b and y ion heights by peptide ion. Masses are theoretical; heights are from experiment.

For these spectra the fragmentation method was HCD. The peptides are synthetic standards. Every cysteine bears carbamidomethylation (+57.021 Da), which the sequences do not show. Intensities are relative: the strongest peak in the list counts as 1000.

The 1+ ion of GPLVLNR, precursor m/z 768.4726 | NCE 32
155.08,160 [b2]  175.12,850 [y1]  268.17,1000 [b3]  289.16,170 [y2]  367.23,510 [b4]
402.25,200 [y3]  480.32,230 [b5]  501.31,130 [y4]

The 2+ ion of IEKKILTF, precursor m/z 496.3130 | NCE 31
166.09,530 [y1]  243.13,660 [b2]  267.13,700 [y2]  371.23,50 [b3]  375.25,150 [y6(2+)]
413.77,260 [b7(2+)]  439.77,230 [y7(2+)]  499.32,160 [b4]  612.41,290 [b5]  621.40,270 [y5]
725.49,300 [b6]  749.49,1000 [y6]  826.54,200 [b7]  878.53,490 [y7]

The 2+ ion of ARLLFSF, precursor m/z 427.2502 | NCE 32
166.09,1000 [y1]  228.15,120 [b2]  253.12,430 [y2]  341.23,150 [b3]  454.31,500 [b4]
601.38,570 [b5]  688.41,360 [b6]

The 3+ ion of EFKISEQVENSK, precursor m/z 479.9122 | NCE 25
147.11,40 [y1]  234.14,100 [y2]  288.65,120 [y5(2+)]  348.19,210 [y3]  352.68,60 [y6(2+)]
417.20,10 [y7(2+)]  431.72,20 [b7(2+)]  477.23,940 [y4]  518.30,10 [b4]  576.30,1000 [y5]
581.31,170 [y10(2+)]  654.84,50 [y11(2+)]  704.36,210 [y6]  833.40,20 [y7]  862.43,40 [b7]
920.43,20 [y8]

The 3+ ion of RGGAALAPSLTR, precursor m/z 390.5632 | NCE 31
175.12,130 [y1]  276.17,60 [y2]  287.17,410 [y5(2+)]  342.19,60 [b4]  389.25,140 [y3]
413.23,680 [b5]  476.28,600 [y4]  526.31,820 [b6]  573.34,1000 [y5]  597.35,260 [b7]
644.37,90 [y6]

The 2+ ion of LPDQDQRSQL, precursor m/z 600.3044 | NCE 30
211.14,20 [b2]  326.17,40 [b3]  454.23,20 [b4]  503.29,50 [y4]  534.76,110 [b9(2+)]
543.76,1000 [y9(2+)]  569.26,40 [b5]  631.35,160 [y5]  746.38,150 [y6]  874.44,130 [y7]
940.45,20 [b8]  989.46,300 [y8]  1086.52,120 [y9]

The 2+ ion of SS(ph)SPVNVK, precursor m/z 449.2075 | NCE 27
147.11,190 [y1]  246.18,50 [y2]  255.04,60 [b2]  278.68,490 [y5(2+)]  322.19,60 [y6(2+)]
360.22,140 [y3]  459.29,110 [y4]  556.35,1000 [y5]  643.38,200 [y6]

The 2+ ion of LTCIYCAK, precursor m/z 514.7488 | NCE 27
147.11,30 [y1]  215.14,340 [b2]  218.15,40 [y2]  375.17,90 [b3]  378.18,120 [y3]
407.68,350 [y6(2+)]  458.21,230 [y7(2+)]  488.25,20 [b4]  541.24,480 [y4]  654.33,370 [y5]
814.36,1000 [y6]  915.41,300 [y7]